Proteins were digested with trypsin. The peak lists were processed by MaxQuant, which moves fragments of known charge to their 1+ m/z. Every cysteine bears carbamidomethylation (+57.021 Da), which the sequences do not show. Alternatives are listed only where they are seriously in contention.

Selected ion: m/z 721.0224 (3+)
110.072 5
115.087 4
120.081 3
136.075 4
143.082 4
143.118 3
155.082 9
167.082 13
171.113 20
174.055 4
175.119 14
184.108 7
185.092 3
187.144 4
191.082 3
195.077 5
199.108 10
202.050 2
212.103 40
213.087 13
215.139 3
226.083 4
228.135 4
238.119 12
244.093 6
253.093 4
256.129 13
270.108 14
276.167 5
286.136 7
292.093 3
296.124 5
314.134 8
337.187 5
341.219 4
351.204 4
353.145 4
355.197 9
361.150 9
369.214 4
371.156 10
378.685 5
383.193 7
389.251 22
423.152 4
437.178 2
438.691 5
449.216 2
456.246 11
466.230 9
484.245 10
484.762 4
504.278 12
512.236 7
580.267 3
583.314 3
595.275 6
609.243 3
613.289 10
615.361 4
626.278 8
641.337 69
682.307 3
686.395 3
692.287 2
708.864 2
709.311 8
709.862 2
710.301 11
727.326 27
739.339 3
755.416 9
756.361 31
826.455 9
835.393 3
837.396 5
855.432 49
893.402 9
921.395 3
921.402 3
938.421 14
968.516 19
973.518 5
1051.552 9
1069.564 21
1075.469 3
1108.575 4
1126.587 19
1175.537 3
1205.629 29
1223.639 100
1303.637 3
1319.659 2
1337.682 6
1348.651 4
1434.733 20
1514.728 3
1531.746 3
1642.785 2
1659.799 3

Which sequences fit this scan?
TPDGLENPNPGTIVDHDITR (confidence 99%)

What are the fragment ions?
110.072 = imm. H, 155.082 = PG internal, 171.113 = a2, 175.119 = y1, 184.108 = NP-CO internal, 185.092 = PD-CO internal, 187.144 = TI-CO internal, 199.108 = b2, 212.103 = NP internal, 213.087 = PD internal, 215.139 = TI internal, 226.083 = EN-H2O internal, 238.119 = PGT-H2O internal, 244.093 = EN internal, 253.093 = DH internal, 256.129 = PGT internal, 270.108 = PDG internal, 276.167 = y2, 286.136 = a3, 296.124 = b3-H2O, 314.134 = b3, 353.145 = b4-H2O, 369.214 = PGTI internal, 371.156 = b4, 378.685 = y6++, 383.193 = PDGL internal, 389.251 = y3, 456.246 = a5, 466.230 = b5-H2O, 484.245 = b5, 484.762 = y8++, 504.278 = y4, 512.236 = PDGLE internal, 595.275 = b6-H2O, 613.289 = b6, 626.278 = PDGLEN internal, 641.337 = y5, 708.864 = y13-H2O++, 709.311 = b7-H2O, 710.301 = b7-NH3, 727.326 = b7, 739.339 = y6-NH3, 756.361 = y6, 855.432 = y7, 921.395 = b9-NH3, 938.421 = b9, 968.516 = y8, 1051.552 = y9-H2O, 1069.564 = y9, 1075.469 = b11-NH3, 1108.575 = y10-H2O, 1126.587 = y10, 1175.537 = b12-H2O, 1205.629 = y11-H2O, 1223.639 = y11, 1319.659 = y12-H2O, 1337.682 = y12, 1434.733 = y13, 1531.746 = y14-NH3, 1659.799 = y15-H2O

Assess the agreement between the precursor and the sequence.
m/z calculated: 721.0222. Resulting error: +0.3 ppm.

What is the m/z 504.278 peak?
m/z 504.278 is labelled y4, which refers to the last 4 residues (DITR), charge 1+.

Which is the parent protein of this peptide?
Piwi-like protein Ago3 (LOC126910677, A0A9R0ETS3, Spodoptera frugiperda), residues 821 to 840; number of other genes with the same peptide: 1.